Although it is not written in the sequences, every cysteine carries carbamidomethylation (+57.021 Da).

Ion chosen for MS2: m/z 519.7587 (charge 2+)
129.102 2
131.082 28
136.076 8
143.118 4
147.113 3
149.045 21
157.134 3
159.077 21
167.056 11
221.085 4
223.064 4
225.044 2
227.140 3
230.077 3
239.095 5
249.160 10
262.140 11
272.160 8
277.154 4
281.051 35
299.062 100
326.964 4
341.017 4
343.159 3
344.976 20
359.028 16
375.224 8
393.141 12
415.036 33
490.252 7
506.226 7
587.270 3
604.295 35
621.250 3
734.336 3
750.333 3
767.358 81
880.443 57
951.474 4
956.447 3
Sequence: SALYNDIDK (near certain, 99%)
Formula: C45H71N11O17
From protein: Uncharacterized protein LOC113492256 (LOC113492256, A0A7E5VB19)
Organism: Trichoplusia ni
Observed mass: 1037.503 Da
Annotation:
- y6, 767.358
- y7, 880.443
- y5, 604.295
- a2, 131.082
- b2, 159.077
- internal YND, 393.141
- y2, 262.140
- internal LY-28, 249.160
- y3, 375.224
- imm Y, 136.076
- b3, 272.160
- internal LYND, 506.226
- y4, 490.252
- y8, 951.474
- internal LY, 277.154
- y1, 147.113
- internal ND, 230.077
- y5-17, 587.270
- internal NDI, 343.159
- y6-17, 750.333
- y1-18, 129.102

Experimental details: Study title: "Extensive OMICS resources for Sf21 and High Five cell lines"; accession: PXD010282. The study covers Spodoptera frugiperda and Trichoplusia ni. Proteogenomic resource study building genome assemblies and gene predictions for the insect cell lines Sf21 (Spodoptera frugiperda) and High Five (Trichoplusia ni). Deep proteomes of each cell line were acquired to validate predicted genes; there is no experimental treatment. Cleaved with trypsin. The peak lists were processed by MaxQuant, which moves fragments of known charge to their 1+ m/z.